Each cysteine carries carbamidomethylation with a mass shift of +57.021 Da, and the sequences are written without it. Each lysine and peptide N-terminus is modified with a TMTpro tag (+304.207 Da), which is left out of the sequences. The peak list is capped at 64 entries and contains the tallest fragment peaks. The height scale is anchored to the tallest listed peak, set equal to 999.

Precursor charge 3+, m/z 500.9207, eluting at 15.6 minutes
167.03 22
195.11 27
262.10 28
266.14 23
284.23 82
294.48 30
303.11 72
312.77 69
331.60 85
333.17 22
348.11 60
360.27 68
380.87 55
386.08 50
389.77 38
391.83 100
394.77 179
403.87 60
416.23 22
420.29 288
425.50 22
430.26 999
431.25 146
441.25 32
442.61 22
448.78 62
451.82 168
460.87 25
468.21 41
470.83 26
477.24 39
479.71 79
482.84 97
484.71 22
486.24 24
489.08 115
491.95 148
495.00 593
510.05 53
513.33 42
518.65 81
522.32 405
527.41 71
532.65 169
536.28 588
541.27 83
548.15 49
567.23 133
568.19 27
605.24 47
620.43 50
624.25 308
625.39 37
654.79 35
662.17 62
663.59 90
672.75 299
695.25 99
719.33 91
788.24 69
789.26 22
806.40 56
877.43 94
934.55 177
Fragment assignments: {"262.10": "y2 +SR", "333.17": "y3 +A", "430.26": "y4 +P", "567.23": "y5 +H", "284.23": "y5++", "624.25": "y6 +G", "695.25": "y7 +A", "391.83": "y8++ +S", "448.78": "y10++ +GG", "477.24": "y11++ +G", "541.27": "y12++ +Q", "548.15": "b2 +DQ", "605.24": "b3 +G", "719.33": "b5 +GG", "806.40": "b6 +S", "403.87": "b6++", "877.43": "b7 +A", "934.55": "b8 +G", "536.28": "b9++ +H", "620.43": "b11++ +PA", "394.77": "b6-H2O++", "420.29": "b1 or y9++", "495.00": "precursor-H2O+++", "431.25": "y4 isotope", "568.19": "y5 isotope", "625.39": "y6 isotope"}
Sequence: DQGGGSAGHPASR
Assignment confidence: confident
Monoisotopic mass: 1499.7402 Da; Error: +0.1 ppm; Explained intensity: 61%; Cleavages seen: 10 of 12; From protein: E3 ubiquitin-protein ligase MYCBP2 (MYCBP2, O75592); Residues: 89-101; Protein's organism: Homo sapiens; Order taken from the database: S12-R13

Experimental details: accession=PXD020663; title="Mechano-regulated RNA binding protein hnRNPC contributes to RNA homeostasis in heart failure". Sample source (organism): Homo sapiens. The study asks how extracellular matrix remodelling in heart failure changes the RNA-binding protein hnRNPC, its localisation to the sarcomeric Z-disk, and alternative splicing. The proteomics part uses hnRNPC immunoprecipitation and TMT-labelled quantitative proteomics. The digestion used trypsin. Instrument = Orbitrap Fusion Lumos; fragmentation = CID. Fragment masses are of low resolution, good to about 0.5 m/z.